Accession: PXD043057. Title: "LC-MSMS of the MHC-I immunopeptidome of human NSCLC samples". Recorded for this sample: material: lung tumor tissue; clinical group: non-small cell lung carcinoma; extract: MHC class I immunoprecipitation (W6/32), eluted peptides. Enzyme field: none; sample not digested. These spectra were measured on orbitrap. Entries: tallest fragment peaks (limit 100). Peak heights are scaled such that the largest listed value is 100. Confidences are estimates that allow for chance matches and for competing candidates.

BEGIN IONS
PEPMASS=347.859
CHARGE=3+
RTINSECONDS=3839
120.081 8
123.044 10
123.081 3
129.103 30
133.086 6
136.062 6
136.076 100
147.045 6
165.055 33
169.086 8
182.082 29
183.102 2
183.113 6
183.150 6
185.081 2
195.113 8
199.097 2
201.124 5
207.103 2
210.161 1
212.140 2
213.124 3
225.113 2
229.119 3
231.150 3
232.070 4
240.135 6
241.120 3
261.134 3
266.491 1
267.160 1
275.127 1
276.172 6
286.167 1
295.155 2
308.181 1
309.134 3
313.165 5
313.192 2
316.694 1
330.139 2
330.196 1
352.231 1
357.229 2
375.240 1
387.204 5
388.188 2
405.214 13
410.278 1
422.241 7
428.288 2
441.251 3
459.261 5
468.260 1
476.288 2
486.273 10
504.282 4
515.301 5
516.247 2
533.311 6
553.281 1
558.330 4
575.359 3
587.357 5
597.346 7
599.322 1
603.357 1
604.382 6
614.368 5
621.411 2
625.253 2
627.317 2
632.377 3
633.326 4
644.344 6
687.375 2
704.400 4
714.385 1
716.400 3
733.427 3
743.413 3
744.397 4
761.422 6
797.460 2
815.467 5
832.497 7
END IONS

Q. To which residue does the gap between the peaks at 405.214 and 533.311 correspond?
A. Taking the difference yields 128.097, in agreement with lysine (K), residue mass 128.095.

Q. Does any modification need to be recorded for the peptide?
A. None.

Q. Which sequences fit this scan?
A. KEFKVEVY - 99%

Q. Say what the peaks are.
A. 182.08 [y1]; 213.12 [y5 3+]; 405.21 [b3]; 533.31 [b4]; 267.16 [b4 2+]; 632.38 [b5]; 316.69 [b5 2+]; 761.42 [b6]; 240.14 [b2-H2O]; 241.12 [b2-NH3]; 387.20 [b3-H2O]; 388.19 [b3-NH3]; 515.30 [b4-H2O]; 614.37 [b5-H2O]; 308.18 [b5-NH3 2+]; 743.41 [b6-H2O]; 744.40 [b6-NH3]; 604.38 [a5]; 733.43 [a6]; 201.12 [VE-CO internal]; 229.12 [VE internal]; 276.17 [FK internal]; 375.24 [FKV internal]; 504.28 [EFKV internal]; 120.08 [Imm-F]; 136.08 [Imm-Y]